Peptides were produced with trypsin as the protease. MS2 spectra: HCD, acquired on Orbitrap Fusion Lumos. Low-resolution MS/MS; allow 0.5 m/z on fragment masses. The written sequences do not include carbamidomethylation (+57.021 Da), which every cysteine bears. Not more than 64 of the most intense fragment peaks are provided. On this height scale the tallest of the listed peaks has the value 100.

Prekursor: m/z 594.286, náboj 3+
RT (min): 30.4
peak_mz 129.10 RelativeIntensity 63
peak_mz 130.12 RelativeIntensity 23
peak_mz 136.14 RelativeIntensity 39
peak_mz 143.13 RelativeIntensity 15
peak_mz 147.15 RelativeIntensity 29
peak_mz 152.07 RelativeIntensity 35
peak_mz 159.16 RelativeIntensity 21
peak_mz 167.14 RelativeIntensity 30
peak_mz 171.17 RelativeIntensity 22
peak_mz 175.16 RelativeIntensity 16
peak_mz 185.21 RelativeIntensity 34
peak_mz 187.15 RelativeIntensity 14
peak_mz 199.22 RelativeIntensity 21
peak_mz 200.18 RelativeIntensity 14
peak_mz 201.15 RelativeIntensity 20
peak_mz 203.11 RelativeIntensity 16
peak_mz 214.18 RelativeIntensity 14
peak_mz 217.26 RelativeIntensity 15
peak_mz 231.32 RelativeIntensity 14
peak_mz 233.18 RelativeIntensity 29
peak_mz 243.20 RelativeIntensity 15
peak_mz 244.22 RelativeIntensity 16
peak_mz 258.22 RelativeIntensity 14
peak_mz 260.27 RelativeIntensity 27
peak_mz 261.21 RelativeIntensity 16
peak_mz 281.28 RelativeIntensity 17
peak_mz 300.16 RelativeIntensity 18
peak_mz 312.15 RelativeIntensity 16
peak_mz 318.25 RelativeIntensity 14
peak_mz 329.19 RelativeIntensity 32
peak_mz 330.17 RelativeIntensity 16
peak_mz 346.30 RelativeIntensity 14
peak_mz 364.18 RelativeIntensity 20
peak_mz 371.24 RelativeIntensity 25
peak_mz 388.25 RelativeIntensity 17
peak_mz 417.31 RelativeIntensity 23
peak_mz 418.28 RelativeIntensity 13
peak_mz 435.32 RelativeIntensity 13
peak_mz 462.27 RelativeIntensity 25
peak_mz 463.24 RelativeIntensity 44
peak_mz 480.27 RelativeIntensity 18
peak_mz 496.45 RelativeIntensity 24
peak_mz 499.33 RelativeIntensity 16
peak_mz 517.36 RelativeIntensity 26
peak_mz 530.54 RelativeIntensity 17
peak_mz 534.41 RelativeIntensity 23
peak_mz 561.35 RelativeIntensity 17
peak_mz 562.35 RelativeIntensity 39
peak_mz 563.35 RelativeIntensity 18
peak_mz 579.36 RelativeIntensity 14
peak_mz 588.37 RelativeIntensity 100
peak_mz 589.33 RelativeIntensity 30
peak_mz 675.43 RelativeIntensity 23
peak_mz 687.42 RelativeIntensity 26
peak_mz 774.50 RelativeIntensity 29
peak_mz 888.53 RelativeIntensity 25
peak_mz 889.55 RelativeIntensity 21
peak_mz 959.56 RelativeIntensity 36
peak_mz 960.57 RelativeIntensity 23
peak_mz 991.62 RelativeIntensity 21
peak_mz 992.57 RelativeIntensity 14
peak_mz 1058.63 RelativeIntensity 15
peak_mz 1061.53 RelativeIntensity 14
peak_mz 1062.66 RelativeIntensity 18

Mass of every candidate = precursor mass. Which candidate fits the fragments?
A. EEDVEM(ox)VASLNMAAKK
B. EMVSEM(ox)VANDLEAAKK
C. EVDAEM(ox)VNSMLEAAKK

B, namely EMVSEM(ox)VANDLEAAKK. Matched b and y ion counts: 4 for A, 10 for B and 6 for C.

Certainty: 0.98
Peak assignments: 129.10 y1-18, 147.15 y1, 233.18 a2, 258.22 y2-17, 346.30 y3, 417.31 y4, 480.27 y9(2+), 588.37 precursor-18(3+), 774.50 y7, 888.53 y8, 959.56 y9, 960.57 y9 isotope, 1058.63 y10